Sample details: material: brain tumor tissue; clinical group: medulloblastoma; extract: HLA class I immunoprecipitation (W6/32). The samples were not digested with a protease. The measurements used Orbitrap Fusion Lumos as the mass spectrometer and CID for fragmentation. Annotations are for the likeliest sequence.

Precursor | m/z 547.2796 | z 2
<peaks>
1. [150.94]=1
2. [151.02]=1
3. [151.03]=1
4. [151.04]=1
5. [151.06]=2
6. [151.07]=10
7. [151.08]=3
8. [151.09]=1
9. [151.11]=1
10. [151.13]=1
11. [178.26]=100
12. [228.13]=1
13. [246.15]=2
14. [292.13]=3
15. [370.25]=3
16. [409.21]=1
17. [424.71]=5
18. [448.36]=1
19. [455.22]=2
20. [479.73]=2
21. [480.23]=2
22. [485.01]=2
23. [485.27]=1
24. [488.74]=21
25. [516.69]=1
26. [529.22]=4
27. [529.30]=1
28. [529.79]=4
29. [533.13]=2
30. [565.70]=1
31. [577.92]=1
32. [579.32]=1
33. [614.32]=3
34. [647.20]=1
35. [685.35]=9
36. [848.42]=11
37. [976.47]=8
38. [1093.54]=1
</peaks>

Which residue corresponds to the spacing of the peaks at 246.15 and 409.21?
With a residue mass of 163.06, tyrosine (Y) matches the gap of 163.06.

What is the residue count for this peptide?
Length: 9 residues.

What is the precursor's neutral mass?
It is 1092.545 Da, since (m/z − 1.00728) × 2 gives that value.

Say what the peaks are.
246.15 (y2 +QV), 409.21 (y3 +Y), 370.25 (b3 +KLQ), 485.27 (b4 +D), 614.32 (b5 +E), 685.35 (b6 +A), 848.42 (b7 +Y), 424.71 (b7²⁺), 976.47 (b8 +Q), 488.74 (b8²⁺), 228.13 (y2-H2O), 479.73 (b8-H2O²⁺), 480.23 (b8-NH3²⁺)

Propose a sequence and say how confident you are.
1. KLQDEAYQV: 0.99

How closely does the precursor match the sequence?
That is an error of -0.4 ppm, since the calculated m/z is 547.2798.

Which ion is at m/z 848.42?
For m/z 848.42, the assignment is b7: the first 7 residues (KLQDEAY), charge 1+.

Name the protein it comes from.
Dystrobrevin alpha (DTNA, Q9Y4J8), residues 731 to 739.

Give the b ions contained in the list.
b3, b4, b5, b6, b7 and b8.